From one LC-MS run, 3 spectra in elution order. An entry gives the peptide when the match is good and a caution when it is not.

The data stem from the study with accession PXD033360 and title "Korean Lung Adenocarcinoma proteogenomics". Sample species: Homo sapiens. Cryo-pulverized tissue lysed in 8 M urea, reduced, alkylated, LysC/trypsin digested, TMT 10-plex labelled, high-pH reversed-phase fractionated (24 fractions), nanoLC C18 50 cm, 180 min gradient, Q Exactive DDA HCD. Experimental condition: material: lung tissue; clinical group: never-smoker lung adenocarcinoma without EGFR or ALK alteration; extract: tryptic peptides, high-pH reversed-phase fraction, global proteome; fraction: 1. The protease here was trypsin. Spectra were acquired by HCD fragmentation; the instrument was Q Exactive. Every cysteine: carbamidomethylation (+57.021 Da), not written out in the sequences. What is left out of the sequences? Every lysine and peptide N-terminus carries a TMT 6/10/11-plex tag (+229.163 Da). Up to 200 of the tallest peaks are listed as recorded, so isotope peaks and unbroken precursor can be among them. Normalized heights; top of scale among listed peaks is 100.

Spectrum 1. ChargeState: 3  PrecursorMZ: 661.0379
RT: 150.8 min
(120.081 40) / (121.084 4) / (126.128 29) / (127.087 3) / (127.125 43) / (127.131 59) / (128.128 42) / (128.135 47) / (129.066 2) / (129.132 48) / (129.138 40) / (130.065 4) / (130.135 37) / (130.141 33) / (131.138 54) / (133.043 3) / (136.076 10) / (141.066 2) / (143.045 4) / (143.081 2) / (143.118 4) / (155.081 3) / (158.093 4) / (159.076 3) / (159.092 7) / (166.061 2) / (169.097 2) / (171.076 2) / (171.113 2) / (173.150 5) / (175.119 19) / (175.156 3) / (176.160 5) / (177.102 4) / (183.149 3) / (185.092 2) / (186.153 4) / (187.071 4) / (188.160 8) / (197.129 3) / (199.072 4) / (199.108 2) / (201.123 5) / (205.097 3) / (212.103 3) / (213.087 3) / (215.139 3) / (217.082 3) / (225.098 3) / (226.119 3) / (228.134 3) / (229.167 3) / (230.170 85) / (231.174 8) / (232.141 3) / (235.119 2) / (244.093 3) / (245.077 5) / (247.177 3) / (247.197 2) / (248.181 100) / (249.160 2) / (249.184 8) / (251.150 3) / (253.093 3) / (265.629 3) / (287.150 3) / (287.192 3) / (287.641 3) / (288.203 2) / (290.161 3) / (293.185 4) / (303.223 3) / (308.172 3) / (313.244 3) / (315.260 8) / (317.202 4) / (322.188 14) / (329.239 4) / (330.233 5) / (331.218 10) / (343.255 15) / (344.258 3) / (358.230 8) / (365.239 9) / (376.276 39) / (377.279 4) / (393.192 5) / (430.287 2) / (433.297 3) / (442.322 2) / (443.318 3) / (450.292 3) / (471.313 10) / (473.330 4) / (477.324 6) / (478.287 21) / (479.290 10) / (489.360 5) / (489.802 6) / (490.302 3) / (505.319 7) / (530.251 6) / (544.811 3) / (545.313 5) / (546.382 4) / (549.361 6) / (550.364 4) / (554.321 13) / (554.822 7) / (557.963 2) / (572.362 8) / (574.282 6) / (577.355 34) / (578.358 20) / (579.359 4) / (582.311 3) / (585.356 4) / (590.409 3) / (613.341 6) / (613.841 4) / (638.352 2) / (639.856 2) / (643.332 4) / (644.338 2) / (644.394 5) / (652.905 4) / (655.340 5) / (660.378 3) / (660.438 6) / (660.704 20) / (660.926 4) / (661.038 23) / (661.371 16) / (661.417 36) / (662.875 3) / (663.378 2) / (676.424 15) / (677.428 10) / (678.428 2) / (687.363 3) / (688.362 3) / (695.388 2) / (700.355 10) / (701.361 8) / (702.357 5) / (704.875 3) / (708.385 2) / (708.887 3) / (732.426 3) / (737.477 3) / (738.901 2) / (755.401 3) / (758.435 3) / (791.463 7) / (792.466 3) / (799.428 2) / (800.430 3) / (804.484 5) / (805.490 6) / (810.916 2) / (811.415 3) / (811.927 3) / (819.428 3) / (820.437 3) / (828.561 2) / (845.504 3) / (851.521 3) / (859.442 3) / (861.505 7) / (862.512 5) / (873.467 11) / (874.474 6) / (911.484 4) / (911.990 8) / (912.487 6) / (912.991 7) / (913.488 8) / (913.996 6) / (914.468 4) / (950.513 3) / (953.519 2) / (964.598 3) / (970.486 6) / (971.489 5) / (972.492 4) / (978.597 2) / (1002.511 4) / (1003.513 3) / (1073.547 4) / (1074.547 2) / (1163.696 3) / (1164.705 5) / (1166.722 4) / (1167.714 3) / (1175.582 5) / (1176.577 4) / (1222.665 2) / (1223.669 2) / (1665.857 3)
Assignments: 376.28 is y1, 505.32 is y2, 978.60 is y6, 489.80 is y6²⁺, 554.32 is y7²⁺, 1222.67 is y8, 704.88 is y9²⁺, 755.40 is y10²⁺, 819.43 is y11²⁺, 343.26 is b1, 471.31 is b2, 572.36 is b3, 758.44 is b4, 873.47 is b5, 1002.51 is b6, 1073.55 is b7, 644.39 is y3-NH3, 791.46 is y4-NH3, 545.31 is y7-H2O²⁺, 810.92 is y11-NH3²⁺, 315.26 is a1, 443.32 is a2, 660.70 is precursor³⁺, 120.08 is immonium F, 159.09 is immonium W, 230.17 is cleaved tag, 126.13 is reporter, 127.13 is reporter, 127.13 is reporter, 128.13 is reporter, 128.14 is reporter, 129.13 is reporter, 129.14 is reporter, 130.14 is reporter, 130.14 is reporter, 131.14 is reporter, 121.08 is immonium F M+1, 231.17 is cleaved tag M+1, 344.26 is b1 M+1, 377.28 is y1 M+1, 490.30 is y6²⁺ M+1, 554.82 is y7²⁺ M+1, 661.04 is precursor³⁺ M+1, 661.37 is precursor³⁺ M+2, 792.47 is y4-NH3 M+1, 811.42 is y11-NH3²⁺ M+1, 874.47 is b5 M+1, 1003.51 is b6 M+1, 1074.55 is b7 M+1, 1223.67 is y8 M+1
Best candidate: LQTWDEAVFREK via the M+1 peak - near certain, 99%

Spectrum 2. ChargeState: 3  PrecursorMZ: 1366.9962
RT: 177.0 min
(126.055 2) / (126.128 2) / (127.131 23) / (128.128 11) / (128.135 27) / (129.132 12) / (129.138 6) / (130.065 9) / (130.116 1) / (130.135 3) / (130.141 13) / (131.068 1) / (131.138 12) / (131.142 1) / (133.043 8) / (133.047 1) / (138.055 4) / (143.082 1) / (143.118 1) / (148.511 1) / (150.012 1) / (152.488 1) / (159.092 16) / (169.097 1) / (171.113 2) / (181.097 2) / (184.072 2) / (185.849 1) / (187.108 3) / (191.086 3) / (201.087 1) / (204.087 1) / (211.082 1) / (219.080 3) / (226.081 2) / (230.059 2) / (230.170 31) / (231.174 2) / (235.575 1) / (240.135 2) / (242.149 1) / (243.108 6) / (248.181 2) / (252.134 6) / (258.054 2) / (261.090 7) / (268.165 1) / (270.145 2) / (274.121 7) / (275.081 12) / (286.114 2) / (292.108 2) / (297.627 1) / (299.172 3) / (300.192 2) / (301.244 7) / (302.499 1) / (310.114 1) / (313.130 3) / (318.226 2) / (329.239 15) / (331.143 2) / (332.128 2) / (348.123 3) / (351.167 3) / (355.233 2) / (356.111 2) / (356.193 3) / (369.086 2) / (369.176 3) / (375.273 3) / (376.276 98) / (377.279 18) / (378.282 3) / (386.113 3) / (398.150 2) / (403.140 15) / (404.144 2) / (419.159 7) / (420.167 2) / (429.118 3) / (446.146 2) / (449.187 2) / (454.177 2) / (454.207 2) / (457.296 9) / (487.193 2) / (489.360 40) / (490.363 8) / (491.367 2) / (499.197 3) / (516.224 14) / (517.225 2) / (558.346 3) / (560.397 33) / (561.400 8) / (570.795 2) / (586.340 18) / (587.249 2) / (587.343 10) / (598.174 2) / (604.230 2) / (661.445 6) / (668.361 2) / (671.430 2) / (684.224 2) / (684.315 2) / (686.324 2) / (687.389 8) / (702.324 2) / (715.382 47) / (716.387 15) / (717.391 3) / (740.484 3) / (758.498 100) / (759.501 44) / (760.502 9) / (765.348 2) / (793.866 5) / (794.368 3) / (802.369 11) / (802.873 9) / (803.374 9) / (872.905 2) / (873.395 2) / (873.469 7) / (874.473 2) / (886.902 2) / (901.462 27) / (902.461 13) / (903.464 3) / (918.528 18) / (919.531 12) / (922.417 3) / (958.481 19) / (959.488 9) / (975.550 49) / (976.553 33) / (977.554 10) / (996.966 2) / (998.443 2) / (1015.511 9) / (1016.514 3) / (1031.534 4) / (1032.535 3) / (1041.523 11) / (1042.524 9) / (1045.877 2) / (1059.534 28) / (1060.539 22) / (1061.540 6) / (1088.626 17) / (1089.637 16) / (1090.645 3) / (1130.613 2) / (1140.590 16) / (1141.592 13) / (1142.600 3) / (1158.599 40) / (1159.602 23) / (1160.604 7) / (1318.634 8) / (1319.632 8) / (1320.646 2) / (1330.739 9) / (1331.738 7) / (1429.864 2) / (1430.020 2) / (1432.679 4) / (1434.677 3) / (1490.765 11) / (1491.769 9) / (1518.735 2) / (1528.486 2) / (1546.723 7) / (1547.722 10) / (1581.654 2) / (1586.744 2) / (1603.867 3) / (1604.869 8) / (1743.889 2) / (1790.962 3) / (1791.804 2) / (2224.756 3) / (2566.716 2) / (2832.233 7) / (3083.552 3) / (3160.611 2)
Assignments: 376.28 is y1, 489.36 is y2, 560.40 is y3, 661.45 is y4, 758.50 is y5, 918.53 is y6, 975.55 is y7, 1088.63 is y8, 1330.74 is y10, 1490.77 is y11, 329.24 is b1, 457.30 is b2, 586.34 is b3, 715.38 is b4, 901.46 is b5, 958.48 is b6, 1059.53 is b7, 1158.60 is b8, 1318.63 is b9, 1432.68 is b10, 1546.72 is b11, 740.48 is y5-H2O, 1041.52 is b7-H2O, 1140.59 is b8-H2O, 301.24 is a1, 558.35 is a3, 687.39 is a4, 873.47 is a5, 1031.53 is a7, 143.12 is int(AV-CO), 169.10 is int(VS-H2O), 171.11 is int(AV), 187.11 is int(VS), 191.09 is int(SM-CO), 201.09 is int(EA), 219.08 is int(SM), 242.15 is int(QL), 243.11 is int(NQ), 252.13 is int(PTA-H2O), 261.09 is int(ME), 270.15 is int(PTA), 274.12 is int(IC), 275.08 is int(CN), 286.11 is int(NNG), 299.17 is int(QLG), 300.19 is int(SVI), 313.13 is int(GWS-H2O), 331.14 is int(GWS), 332.13 is int(MEA), 348.12 is int(SME), 356.19 is int(NQL), 403.14 is int(CNQ), 419.16 is int(SMEA), 446.15 is int(CNNG), 516.22 is int(ICNQ), 133.04 is immonium C(cam), 159.09 is immonium W, 230.17 is cleaved tag, 126.13 is reporter, 127.13 is reporter, 128.13 is reporter, 128.14 is reporter, 129.13 is reporter, 129.14 is reporter, 130.14 is reporter, 130.14 is reporter, 131.14 is reporter, 131.14 is reporter, 231.17 is cleaved tag M+1, 377.28 is y1 M+1, 378.28 is y1 M+2, 404.14 is int(CNQ) M+1, 420.17 is int(SMEA) M+1, 490.36 is y2 M+1, 491.37 is y2 M+2, 517.23 is int(ICNQ) M+1, 561.40 is y3 M+1, 587.34 is b3 M+1, 716.39 is b4 M+1, 717.39 is b4 M+2, 759.50 is y5 M+1, 760.50 is y5 M+2, 874.47 is a5 M+1, 902.46 is b5 M+1, 903.46 is b5 M+2, 919.53 is y6 M+1, 959.49 is b6 M+1, 976.55 is y7 M+1, 977.55 is y7 M+2, 1032.54 is a7 M+1, 1042.52 is b7-H2O M+1, 1060.54 is b7 M+1, 1061.54 is b7 M+2, 1089.64 is y8 M+1, 1090.65 is y8 M+2, 1141.59 is b8-H2O M+1, 1142.60 is b8-H2O M+2, 1159.60 is b8 M+1, 1160.60 is b8 M+2, 1319.63 is b9 M+1, 1320.65 is b9 M+2, 1331.74 is y10 M+1, 1491.77 is y11 M+1, 1547.72 is b11 M+1
Best candidate: VQEEWGTVCNNGWSMEAVSVICNQLGCPTAIK via the M+3 peak - likely, 65% / VQEEWGTVCNN[Deamidated]GWSMEAVSVICNQLGCPTAIK via the M+2 peak - long shot, 30%

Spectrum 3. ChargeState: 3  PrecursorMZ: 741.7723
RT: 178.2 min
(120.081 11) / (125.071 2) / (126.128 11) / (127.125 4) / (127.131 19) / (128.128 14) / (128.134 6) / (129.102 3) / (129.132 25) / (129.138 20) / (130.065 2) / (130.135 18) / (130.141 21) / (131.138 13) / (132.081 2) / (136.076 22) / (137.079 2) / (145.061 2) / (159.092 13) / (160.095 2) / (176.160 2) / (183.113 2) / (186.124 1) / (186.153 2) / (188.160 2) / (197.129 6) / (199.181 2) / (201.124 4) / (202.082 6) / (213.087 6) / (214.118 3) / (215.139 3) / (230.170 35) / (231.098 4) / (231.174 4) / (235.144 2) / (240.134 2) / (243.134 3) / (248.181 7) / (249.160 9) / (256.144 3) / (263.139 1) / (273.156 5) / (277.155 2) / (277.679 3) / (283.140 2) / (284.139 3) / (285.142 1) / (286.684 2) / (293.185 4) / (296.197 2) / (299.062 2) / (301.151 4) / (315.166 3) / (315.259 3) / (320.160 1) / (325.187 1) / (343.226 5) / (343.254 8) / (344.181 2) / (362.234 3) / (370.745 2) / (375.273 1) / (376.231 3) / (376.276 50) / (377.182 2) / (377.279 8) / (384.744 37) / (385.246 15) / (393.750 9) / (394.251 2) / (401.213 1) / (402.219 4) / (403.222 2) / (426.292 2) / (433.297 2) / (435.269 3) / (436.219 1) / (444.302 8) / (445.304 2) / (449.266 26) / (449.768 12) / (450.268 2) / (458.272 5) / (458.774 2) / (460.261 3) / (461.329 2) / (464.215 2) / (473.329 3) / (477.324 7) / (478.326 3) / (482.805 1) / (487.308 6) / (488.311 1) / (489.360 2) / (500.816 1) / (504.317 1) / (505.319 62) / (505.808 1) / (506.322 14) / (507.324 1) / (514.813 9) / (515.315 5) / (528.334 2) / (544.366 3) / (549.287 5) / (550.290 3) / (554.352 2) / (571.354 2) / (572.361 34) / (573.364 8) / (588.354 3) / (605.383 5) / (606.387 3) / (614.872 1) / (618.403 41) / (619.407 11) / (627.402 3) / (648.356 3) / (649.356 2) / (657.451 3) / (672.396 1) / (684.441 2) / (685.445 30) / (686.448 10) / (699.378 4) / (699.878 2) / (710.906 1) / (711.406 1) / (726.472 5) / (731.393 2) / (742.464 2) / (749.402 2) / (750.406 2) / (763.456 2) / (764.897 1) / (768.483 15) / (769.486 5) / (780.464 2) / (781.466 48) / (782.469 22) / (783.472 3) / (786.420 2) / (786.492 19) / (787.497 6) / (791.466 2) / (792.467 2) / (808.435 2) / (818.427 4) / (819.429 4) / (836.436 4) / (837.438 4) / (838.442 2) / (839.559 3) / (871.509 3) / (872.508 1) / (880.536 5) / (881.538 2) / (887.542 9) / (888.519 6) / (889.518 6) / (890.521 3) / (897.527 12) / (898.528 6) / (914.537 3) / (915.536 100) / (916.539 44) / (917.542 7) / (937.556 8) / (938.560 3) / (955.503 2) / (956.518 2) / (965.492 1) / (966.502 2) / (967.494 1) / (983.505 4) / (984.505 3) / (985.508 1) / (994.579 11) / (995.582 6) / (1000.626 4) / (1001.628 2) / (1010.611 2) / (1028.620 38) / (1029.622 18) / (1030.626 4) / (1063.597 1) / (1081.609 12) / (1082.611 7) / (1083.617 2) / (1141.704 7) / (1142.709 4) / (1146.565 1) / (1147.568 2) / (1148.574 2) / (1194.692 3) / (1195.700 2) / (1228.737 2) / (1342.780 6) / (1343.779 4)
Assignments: 376.28 is y1, 505.32 is y2, 618.40 is y3, 781.47 is y4, 880.54 is y5, 937.56 is y6, 994.58 is y7, 1081.61 is y8, 1194.69 is y9, 343.25 is b1, 444.30 is b2, 572.36 is b3, 685.45 is b4, 786.49 is b5, 915.54 is b6, 1028.62 is b7, 1141.70 is b8, 1228.74 is b9, 1342.78 is b11, 487.31 is y2-H2O, 763.46 is y4-H2O, 1063.60 is y8-H2O, 426.29 is b2-H2O, 554.35 is b3-H2O, 768.48 is b5-H2O, 897.53 is b6-H2O, 1010.61 is b7-H2O, 315.26 is a1, 544.37 is a3, 657.45 is a4, 887.54 is a6, 1000.63 is a7, 145.06 is int(SG), 183.11 is int(LS-H2O), 197.13 is int(LT-H2O), 201.12 is int(LS), 202.08 is int(SGG), 213.09 is int(TE-H2O), 214.12 is int(GGV), 215.14 is int(LT), 231.10 is int(TE), 235.14 is int(VY-CO), 243.13 is int(EI), 249.16 is int(YI-CO), 263.14 is int(VY), 277.16 is int(YI), 301.15 is int(SGGV), 315.17 is int(LSGG), 320.16 is int(GVY), 344.18 is int(LTE), 377.18 is int(GGVY), 136.08 is immonium Y, 230.17 is cleaved tag, 126.13 is reporter, 127.13 is reporter, 127.13 is reporter, 128.13 is reporter, 128.13 is reporter, 129.13 is reporter, 129.14 is reporter, 130.14 is reporter, 130.14 is reporter, 131.14 is reporter, 137.08 is immonium Y M+1, 231.17 is cleaved tag M+1, 377.28 is y1 M+1, 445.30 is b2 M+1, 488.31 is y2-H2O M+1, 506.32 is y2 M+1, 507.32 is y2 M+2, 573.36 is b3 M+1, 619.41 is y3 M+1, 686.45 is b4 M+1, 769.49 is b5-H2O M+1, 782.47 is y4 M+1, 783.47 is y4 M+2, 787.50 is b5 M+1, 881.54 is y5 M+1, 898.53 is b6-H2O M+1, 916.54 is b6 M+1, 917.54 is b6 M+2, 938.56 is y6 M+1, 995.58 is y7 M+1, 1001.63 is a7 M+1, 1029.62 is b7 M+1, 1030.63 is b7 M+2, 1082.61 is y8 M+1, 1083.62 is y8 M+2, 1142.71 is b8 M+1, 1195.70 is y9 M+1, 1343.78 is b11 M+1
Best candidate: LTQLTEILSGGVYIEK via the M+1 peak - near certain, 99%